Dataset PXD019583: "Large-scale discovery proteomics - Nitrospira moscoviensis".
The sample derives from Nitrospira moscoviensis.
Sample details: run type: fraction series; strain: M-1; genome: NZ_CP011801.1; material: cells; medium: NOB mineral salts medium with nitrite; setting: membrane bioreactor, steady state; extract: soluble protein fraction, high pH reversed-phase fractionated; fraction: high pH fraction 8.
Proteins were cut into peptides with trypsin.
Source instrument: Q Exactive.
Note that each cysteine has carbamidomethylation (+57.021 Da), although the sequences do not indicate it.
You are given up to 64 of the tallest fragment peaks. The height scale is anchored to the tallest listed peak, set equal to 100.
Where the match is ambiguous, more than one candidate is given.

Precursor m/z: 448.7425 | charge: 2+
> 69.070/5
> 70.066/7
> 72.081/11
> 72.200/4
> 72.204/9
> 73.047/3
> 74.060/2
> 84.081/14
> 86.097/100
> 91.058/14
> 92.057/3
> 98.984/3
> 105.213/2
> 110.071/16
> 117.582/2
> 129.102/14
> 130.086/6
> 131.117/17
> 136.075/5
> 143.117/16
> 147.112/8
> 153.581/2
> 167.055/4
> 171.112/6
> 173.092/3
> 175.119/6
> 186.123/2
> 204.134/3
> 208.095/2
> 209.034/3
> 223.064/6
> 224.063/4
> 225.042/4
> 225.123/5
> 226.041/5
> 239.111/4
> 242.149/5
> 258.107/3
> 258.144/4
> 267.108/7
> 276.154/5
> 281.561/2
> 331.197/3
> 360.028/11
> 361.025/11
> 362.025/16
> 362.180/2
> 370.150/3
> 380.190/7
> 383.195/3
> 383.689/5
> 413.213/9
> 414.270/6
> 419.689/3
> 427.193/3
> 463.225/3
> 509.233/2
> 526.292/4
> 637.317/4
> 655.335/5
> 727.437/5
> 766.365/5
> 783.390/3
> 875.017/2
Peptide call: IQEIHEK 99%
Mods: none; Molecular formula: C39H65N11O13; Monoisotopic mass: 895.4763 Da; Matched intensity: 48%; Backbone bonds with an ion: 6 of 6; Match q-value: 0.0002; Protein: Cation efflux system protein CzcA (czcA, A0A0K2GDU9); Location: 314-320; Protein's organism: Nitrospira moscoviensis
Peaks accounted for:
> 69.070/5 ?
> 70.066/7 ?
> 72.081/11 ?
> 72.200/4 ?
> 72.204/9 ?
> 73.047/3 ?
> 74.060/2 ?
> 84.081/14 imm(K-NH3)
> 86.097/100 imm(L/I)
> 91.058/14 ?
> 92.057/3 ?
> 98.984/3 ?
> 105.213/2 ?
> 110.071/16 imm(H)
> 117.582/2 ?
> 129.102/14 y1-H2O
> 130.086/6 y1-NH3
> 131.117/17 ?
> 136.075/5 ?
> 143.117/16 ?
> 147.112/8 y1
> 153.581/2 ?
> 167.055/4 ?
> 171.112/6 ?
> 173.092/3 ?
> 175.119/6 ?
> 186.123/2 ?
> 204.134/3 ?
> 208.095/2 ?
> 209.034/3 ?
> 223.064/6 ?
> 224.063/4 ?
> 225.042/4 ?
> 225.123/5 b2-NH3
> 226.041/5 ?
> 239.111/4 ?
> 242.149/5 b2
> 258.107/3 ?
> 258.144/4 y2-H2O
> 267.108/7 ?
> 276.154/5 y2
> 281.561/2 ?
> 331.197/3 ?
> 360.028/11 ?
> 361.025/11 ?
> 362.025/16 ?
> 362.180/2 internal EIH-H2O
> 370.150/3 ?
> 380.190/7 internal EIH
> 383.195/3 y6-H2O²⁺
> 383.689/5 y6-NH3²⁺
> 413.213/9 y3
> 414.270/6 ?
> 419.689/3 ?
> 427.193/3 ?
> 463.225/3 ?
> 509.233/2 internal EIHE
> 526.292/4 y4
> 637.317/4 ?
> 655.335/5 y5
> 727.437/5 ?
> 766.365/5 y6-NH3
> 783.390/3 y6
> 875.017/2 ?